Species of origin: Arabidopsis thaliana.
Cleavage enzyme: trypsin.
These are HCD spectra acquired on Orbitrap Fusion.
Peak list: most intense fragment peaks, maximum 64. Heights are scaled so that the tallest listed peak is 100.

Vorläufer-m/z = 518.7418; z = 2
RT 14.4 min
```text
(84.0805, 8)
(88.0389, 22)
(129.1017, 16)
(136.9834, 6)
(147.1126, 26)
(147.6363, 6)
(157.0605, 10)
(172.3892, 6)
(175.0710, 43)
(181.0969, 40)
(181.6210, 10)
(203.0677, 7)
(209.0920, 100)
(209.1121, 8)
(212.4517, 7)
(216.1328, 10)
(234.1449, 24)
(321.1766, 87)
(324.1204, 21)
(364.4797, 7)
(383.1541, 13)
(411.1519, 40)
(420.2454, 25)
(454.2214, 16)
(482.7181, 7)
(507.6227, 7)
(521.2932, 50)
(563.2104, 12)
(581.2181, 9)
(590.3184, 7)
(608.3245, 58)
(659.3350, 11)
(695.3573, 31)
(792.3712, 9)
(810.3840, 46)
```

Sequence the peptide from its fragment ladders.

The neutral mass is 1035.469 Da for the 2+ precursor at m/z 518.7418.

y series read C-terminus first; origin at water plus a proton (19.018):
y1 147.1126: +128.0948 = K
y2 234.1449: +87.0323 = S
y3 321.1766: +87.0317 = S
y4 420.2454: +99.0688 = V
y5 521.2932: +101.0478 = T
y6 608.3245: +87.0313 = S
y7 695.3573: +87.0328 = S
y8 810.3840: +115.0267 = D
MH+ exceeds the last y ion by 226.09, corresponding to a gap consistent with E + P

Sequence with mass gaps: <226.09>DSSTVSSK.

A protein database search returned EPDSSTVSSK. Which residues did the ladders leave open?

226.09 = EP (calculated 226.095)
Its calculated mass is 1035.472 Da, and the precursor gives 1035.469.

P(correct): 0.99
What each peak is: 209.09: b2-H2O, 321.18: y3, 608.32: y6, 521.29: y5, 810.38: y8, 175.07: int SS, 411.15: b4-H2O, 695.36: y7, 147.11: y1, 420.25: y4, 234.14: y2, 88.04: D immonium, 324.12: b3-H2O, 454.22: y9^2, 129.10: y1-H2O, 157.06: int SS-H2O, 216.13: y2-H2O, 792.37: y8-H2O, 84.08: K-NH3 immonium, 203.07: int DS, 590.32: y6-H2O